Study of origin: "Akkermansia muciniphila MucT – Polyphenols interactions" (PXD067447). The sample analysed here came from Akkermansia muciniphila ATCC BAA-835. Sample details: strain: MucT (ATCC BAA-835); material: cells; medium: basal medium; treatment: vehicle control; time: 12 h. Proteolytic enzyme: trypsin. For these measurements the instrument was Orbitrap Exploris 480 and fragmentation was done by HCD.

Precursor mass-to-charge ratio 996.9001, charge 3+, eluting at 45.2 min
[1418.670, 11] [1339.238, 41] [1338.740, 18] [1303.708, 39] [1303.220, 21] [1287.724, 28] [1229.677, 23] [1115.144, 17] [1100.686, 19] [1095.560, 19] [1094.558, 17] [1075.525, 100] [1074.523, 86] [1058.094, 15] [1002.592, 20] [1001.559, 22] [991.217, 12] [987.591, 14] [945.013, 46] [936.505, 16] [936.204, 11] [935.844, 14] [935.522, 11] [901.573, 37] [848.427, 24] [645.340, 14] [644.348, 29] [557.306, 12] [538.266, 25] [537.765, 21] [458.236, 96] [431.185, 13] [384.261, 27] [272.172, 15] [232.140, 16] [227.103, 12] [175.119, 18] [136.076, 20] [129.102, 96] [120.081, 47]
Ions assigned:
- y1, 175.119
- y7, 901.573
- y8, 1002.592
- y11, 1287.724
- y16++, 945.013
- y17++, 1001.559
- y18++, 1058.094
- y21++, 1229.677
- y22++, 1303.220
- y23++, 1338.740
- y24+++, 935.522
- b4, 384.261
- b9, 987.591
- b10, 1100.686
- y16-NH3++, 936.505
- parent-NH3+++, 991.217
- imm. F, 120.081
- y23++ 13C, 1339.238
Matches:
- ALKAFTELLLPFKDNPGMTPLLQFKR (confidence 0.90)
Calculated monoisotopic mass: 2987.6671 Da
Explained intensity: 38%
Protein match: TPR repeat-containing protein (Amuc_0316, B2UMV2)
Residues: 134-159
Taxon: Akkermansia muciniphila
Neutral mass: 2987.678 Da
Probably mixed in: FAGKIEVDYAFQSLDDLPEGFSVPEGR/3 at m/z 996.16, with y2 232.140, y4 458.236, y5 557.306, y8 848.427, y10 1074.523, b10 1094.558